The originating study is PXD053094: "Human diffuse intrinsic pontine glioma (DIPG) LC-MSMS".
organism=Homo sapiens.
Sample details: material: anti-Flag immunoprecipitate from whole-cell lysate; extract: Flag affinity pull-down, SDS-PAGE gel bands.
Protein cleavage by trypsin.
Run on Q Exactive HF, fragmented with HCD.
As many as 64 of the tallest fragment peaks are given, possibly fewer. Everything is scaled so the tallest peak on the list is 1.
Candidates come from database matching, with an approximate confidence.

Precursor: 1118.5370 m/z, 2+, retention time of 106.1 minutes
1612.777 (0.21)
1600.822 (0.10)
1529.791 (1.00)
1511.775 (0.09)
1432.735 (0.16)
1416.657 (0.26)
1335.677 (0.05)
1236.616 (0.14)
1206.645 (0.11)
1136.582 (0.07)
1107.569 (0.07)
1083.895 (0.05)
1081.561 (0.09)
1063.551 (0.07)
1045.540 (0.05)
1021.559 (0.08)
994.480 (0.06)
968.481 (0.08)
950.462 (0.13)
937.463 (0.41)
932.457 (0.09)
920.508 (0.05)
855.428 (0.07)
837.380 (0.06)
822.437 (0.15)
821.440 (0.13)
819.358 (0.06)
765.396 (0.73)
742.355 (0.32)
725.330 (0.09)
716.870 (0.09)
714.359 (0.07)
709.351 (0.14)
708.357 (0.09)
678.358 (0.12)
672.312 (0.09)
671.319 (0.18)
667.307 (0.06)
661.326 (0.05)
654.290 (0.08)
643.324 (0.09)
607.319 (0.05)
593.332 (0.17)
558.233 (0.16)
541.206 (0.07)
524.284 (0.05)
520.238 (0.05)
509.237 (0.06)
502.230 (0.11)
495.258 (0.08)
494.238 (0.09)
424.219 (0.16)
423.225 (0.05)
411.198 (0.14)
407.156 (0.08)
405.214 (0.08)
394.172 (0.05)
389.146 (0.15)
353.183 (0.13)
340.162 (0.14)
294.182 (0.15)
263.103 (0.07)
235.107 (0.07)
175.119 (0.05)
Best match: [-17.0265]-QQLAAEPVPTGFFNMWGFGR (highly likely, 90%)
Chemical formula: C105H146N26O27S
Calculated monoisotopic mass: 2235.0571 Da
Intensity explained: 11%
Bond coverage: 6 of 19
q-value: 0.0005
From protein: WD repeat-containing protein 41 (WDR41, Q9HAD4)
Organism: Homo sapiens
Explained peaks: [(175.12, "y(1)"), (353.18, "b(3)"), (424.22, "b(4)"), (495.26, "b(5)"), (1416.66, "y(12)"), (1612.78, "y(14)")]